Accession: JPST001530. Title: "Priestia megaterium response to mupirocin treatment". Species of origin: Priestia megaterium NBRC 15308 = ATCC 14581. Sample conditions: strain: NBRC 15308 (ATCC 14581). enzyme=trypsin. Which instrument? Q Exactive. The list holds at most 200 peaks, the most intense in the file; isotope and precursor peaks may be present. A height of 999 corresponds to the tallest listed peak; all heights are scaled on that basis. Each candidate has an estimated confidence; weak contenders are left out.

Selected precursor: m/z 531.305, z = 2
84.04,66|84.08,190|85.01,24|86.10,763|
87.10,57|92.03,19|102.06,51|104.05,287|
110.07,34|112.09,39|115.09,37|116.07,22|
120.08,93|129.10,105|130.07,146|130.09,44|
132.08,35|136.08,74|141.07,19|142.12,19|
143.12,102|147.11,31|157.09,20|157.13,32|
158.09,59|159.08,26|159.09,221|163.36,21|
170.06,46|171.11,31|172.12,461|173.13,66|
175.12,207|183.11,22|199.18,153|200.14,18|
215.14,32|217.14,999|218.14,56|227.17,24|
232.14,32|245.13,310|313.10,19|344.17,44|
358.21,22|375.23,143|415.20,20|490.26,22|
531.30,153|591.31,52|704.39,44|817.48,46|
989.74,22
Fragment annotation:
y1	175.12
y3	375.23
y4	490.26
y5	591.31
y6	704.39
y7	817.48
b2	245.13
b3	358.21
y1-NH3	158.09
a2	217.14
precursor^2	531.30
int IL-CO	199.18
int IT	215.14
int IL	227.17
imm(L/I)	86.10
imm(M)	104.05
imm(R-NH3)	112.09
imm(L/I) isotope	87.10
a2 isotope	218.14
Putative peptide: MILITDSLR - 0.99
Calculated mass: 1060.5951 Da
Intensity explained: 61%
Bonds covered: 6 of 8
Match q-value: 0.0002
Species: Priestia megaterium